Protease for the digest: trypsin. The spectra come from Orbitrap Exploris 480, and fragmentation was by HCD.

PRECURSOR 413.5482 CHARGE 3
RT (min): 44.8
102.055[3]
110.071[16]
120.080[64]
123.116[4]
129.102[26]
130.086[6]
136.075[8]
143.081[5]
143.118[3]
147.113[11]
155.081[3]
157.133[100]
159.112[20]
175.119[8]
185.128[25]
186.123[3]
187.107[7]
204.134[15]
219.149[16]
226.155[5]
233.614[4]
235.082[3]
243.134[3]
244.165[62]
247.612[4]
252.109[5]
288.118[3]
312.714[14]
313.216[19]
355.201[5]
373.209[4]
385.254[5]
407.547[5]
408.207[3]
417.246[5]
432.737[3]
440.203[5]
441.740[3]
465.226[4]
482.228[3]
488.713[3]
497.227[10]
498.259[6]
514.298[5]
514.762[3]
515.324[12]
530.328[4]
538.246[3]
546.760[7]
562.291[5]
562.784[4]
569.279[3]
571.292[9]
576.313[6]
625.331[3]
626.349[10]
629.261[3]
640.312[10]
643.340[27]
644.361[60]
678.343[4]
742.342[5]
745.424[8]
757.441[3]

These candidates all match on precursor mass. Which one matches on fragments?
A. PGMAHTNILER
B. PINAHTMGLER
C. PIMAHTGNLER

A, PGMAHTNILER.

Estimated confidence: 0.99
Matched peaks:
Imm-E	102.055
Imm-H	110.071
b2	155.081
y1	175.119
b5(2+)	247.612
y6(2+)	373.209
parent-H2O(3+)	407.547
y3	417.246
y7-H2O(2+)	432.737
y7(2+)	441.740
y4	530.328
y10-H2O(2+)	562.291
y10-NH3(2+)	562.784
y10(2+)	571.292
y5	644.361
y6	745.424